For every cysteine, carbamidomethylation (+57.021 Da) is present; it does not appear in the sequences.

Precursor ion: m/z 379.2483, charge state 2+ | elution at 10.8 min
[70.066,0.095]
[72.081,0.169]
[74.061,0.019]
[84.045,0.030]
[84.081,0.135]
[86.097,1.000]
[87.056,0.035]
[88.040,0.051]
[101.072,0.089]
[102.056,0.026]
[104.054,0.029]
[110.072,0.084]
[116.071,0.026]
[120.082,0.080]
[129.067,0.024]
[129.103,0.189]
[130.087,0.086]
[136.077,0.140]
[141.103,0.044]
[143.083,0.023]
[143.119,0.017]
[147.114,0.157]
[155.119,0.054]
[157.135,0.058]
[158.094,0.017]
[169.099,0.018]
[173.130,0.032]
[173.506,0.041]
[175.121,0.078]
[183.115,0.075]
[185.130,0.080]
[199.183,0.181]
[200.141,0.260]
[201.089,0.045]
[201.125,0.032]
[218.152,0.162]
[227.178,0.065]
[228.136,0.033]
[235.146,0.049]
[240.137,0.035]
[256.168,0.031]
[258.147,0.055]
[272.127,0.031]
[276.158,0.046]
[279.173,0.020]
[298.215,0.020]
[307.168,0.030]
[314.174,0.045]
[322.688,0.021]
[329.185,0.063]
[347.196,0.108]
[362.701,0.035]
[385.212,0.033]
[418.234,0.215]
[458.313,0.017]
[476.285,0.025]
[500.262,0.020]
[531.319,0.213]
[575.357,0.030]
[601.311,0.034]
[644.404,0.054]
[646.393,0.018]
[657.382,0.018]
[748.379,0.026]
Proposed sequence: ILIAAEK
Match confidence: 99%
Mods: none
Formula: C35H64N8O10
Calculated mass: 756.4745 Da
Mass error: +9.9 ppm
Bonds covered: 6 of 6
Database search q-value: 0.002
Source protein: Heat shock protein homolog SSE2 (SSE2, P32590)
Protein positions: 267-273
Residues whose order the peaks leave open: none
Interpreted peaks: y1 +K at 147.114, y2 +E at 276.158, y3 +A at 347.196, y4 +A at 418.234, y5 +I at 531.319, y6 +L at 644.404, b2 +IL at 227.178, y1-H2O at 129.103, y1-NH3 at 130.087, y2-H2O at 258.147, y3-H2O at 329.185, a2 at 199.183, int. AA at 143.083, int. IA-CO at 157.135, int. IA at 185.130, int. AE at 201.089, int. IAA at 256.168, int. AAE at 272.127, int. LIA at 298.215, int. IAAE at 385.212, imm E-H2O at 84.045, imm K-NH3 at 84.081, imm L/I at 86.097, imm E at 102.056

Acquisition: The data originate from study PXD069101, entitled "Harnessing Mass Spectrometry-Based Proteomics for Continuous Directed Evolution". The sample was sourced from Saccharomyces cerevisiae. Sample details: method: nano C18 LC, Orbitrap Fusion DDA, label-free. The digest was prepared with trypsin. Tandem mass spectra were obtained by HCD.